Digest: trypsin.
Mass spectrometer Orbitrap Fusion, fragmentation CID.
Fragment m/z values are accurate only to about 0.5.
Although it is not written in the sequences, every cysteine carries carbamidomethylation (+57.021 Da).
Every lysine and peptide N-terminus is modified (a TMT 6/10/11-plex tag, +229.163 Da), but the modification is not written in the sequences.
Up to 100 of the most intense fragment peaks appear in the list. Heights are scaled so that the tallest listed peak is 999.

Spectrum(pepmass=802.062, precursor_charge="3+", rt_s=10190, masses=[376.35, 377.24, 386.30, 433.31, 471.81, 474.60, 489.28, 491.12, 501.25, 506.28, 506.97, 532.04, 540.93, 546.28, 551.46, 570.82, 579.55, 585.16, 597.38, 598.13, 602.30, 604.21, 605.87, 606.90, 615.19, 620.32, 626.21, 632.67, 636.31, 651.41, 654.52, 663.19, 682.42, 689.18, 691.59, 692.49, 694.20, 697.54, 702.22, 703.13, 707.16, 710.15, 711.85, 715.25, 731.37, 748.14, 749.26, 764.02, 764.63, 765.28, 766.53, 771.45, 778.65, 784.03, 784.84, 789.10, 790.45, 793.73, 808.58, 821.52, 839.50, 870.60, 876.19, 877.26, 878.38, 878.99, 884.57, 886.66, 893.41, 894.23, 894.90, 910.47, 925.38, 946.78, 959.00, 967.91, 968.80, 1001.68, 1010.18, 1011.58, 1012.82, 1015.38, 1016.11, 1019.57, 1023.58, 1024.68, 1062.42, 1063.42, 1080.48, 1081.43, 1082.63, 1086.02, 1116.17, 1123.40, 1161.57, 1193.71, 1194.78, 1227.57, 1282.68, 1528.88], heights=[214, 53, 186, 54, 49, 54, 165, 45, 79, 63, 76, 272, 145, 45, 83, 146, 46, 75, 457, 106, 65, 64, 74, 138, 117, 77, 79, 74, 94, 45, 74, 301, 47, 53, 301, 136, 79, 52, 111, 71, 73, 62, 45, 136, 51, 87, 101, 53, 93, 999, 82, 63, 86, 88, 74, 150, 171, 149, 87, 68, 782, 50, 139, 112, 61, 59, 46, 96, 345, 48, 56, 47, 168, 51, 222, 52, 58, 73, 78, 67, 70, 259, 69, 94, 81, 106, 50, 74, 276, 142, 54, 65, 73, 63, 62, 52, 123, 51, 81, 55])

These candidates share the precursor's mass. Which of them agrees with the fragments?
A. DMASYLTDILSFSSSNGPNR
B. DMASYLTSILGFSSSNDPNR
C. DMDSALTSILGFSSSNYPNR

Chosen: B (DMASYLTSILGFSSSNDPNR).

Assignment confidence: 99%
Annotated peaks:
y_3: 386.30
y_4: 501.25
y_10++: 540.93
y_11++: 597.38
y_5: 615.19
b_10++: 663.19
b_11++: 691.59
y_6: 702.22
y_14++: 748.14
b_12++: 765.28
y_7: 789.10
b_13++: 808.58
y_8: 876.19
b_6: 910.47
b_7: 1011.58
y_9: 1023.58
y_10 or b_8-H2O: 1080.48
b_12: 1528.88